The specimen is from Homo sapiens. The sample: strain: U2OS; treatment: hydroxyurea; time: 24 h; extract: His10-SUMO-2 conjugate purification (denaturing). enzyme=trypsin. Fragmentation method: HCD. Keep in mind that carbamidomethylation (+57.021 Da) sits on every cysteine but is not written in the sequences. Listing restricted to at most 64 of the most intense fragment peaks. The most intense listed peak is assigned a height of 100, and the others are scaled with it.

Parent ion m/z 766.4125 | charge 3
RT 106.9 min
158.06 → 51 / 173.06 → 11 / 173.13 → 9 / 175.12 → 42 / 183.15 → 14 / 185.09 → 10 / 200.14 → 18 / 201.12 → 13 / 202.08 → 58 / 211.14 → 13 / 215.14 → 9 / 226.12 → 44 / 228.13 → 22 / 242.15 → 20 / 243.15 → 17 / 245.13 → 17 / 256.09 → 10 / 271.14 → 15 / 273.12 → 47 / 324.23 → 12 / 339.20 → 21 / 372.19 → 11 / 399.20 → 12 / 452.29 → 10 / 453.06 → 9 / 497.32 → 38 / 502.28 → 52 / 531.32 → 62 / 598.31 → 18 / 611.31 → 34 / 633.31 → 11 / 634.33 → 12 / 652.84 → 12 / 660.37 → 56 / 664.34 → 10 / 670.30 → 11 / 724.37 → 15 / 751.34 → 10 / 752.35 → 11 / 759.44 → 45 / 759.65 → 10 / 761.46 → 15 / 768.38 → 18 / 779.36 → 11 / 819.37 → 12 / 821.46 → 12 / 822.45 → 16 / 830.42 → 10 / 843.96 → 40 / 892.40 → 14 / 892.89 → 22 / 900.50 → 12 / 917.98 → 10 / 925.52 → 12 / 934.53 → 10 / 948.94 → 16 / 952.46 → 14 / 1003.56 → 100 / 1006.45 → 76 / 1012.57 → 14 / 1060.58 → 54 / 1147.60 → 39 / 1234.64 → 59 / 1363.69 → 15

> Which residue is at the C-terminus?
Arginine, symbol R.

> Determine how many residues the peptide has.
It has 22 residues.

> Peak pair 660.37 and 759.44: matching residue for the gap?
Spacing 99.07 -> valine (V), residue mass 99.07.

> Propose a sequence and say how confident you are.
* NSAPQLPLLQ(deam)SSGPFVEGSIVR [95%]

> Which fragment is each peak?
y1	175.12
y5	531.32
y6	660.37
y7	759.44
y9	1003.56
y9++	502.28
y10	1060.58
y11	1147.60
y12	1234.64
y13	1363.69
y16++	843.96
y17++	900.50
b2	202.08
b3	273.12
b6	611.31
b8	821.46
b9	934.53
b3-NH3	256.09
a3	245.13
int. SI-CO	173.13
int. LP-CO	183.15
int. SI	201.12
int. LP	211.14
int. PQ	226.12
int. QL	242.15
int. LPL	324.23
int. PQL	339.20
int. QLPL	452.29

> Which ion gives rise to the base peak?
The m/z 1003.56 peak is y9, meaning the last 9 residues (PFVEGSIVR), charge 1+.

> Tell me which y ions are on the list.
y1, y5, y6, y7, y9, y10, y11, y12, y13, y16 and y17.

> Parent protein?
Structural maintenance of chromosomes protein 5 (SMC5, Q8IY18), residues 34 to 55.

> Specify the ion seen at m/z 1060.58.
You are looking at y10 at m/z 1060.58, which corresponds to the last 10 residues (GPFVEGSIVR), charge 1+.